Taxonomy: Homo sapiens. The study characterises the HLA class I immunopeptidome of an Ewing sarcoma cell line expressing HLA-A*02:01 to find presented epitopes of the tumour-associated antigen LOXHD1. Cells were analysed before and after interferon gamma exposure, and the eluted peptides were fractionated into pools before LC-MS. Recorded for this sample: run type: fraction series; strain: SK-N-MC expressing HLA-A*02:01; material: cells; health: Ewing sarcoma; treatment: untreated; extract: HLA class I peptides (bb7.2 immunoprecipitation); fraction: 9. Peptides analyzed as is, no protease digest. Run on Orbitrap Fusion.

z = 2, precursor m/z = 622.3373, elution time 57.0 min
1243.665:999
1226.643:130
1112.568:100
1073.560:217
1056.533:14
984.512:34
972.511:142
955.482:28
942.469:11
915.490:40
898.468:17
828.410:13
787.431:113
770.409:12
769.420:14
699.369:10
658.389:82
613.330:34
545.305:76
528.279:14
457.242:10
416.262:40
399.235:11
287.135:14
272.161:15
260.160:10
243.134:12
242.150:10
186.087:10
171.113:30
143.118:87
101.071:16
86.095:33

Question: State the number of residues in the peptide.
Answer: Residue count: 11.

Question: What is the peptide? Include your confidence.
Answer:
- GITGQELERQL, 0.99

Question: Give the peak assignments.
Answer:
86.095 immonium L/I
101.071 immonium Q
143.118 a2
171.113 b2
186.087 int(GQ)
242.150 y2-H2O
243.134 y2-NH3
260.160 y2
272.161 b3
287.135 int(TGQ)
399.235 y3-NH3
416.262 y3
457.242 b5
528.279 y4-NH3
545.305 y4
613.330 p-H2O^2
658.389 y5
699.369 b7
769.420 y6-H2O
770.409 y6-NH3
787.431 y6
828.410 b8
898.468 y7-NH3
915.490 y7
955.482 y8-NH3
972.511 y8
984.512 b9
1056.533 y9-NH3
1073.560 y9
1112.568 b10
1243.665 p

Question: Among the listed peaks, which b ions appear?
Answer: b2, b3, b5, b7, b8, b9 and b10.

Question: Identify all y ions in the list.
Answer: y2, y3, y4, y5, y6, y7, y8 and y9.

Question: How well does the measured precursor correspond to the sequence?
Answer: The expected m/z is 622.3357, making the error +2.6 ppm.

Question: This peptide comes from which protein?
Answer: Alkyldihydroxyacetonephosphate synthase, peroxisomal (AGPS, O00116), residues 281 to 291.